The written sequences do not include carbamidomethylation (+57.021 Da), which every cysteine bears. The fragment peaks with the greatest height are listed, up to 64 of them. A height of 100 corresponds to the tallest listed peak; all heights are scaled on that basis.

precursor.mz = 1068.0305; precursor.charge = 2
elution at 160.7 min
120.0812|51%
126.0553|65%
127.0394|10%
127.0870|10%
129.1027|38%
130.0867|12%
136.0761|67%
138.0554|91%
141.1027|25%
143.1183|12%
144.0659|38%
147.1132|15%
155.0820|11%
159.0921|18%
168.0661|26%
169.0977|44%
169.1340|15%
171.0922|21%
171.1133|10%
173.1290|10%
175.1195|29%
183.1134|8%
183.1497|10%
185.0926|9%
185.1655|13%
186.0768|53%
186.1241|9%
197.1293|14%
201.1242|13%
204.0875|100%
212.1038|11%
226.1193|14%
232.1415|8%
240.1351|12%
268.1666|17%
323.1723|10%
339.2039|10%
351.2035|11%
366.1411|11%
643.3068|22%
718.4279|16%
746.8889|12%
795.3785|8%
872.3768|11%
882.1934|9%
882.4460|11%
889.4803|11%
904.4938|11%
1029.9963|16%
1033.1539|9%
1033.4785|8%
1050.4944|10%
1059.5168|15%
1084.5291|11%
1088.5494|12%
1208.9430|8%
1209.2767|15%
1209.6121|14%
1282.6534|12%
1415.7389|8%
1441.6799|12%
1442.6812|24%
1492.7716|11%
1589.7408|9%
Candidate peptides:
* ATDADFVDVIHTDAGVYGLR 60%
* other 40%
Precursor neutral mass: 2134.046 Da
Fragment assignments:
120.0812 immonium F
136.0761 immonium Y
155.0820 b2-H2O
175.1195 y1
643.3068 b12^2
1059.5168 parent-NH3^2
1088.5494 y10
1415.7389 y13

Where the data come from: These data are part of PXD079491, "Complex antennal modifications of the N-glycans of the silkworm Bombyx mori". organism=Bombyx mori. Conditions of this sample: extract: HILIC glycopeptide enrichment, trypsin in-solution digest. Proteolysis was carried out with trypsin. Fragmentation was carried out by HCD, with Q Exactive HF as the instrument.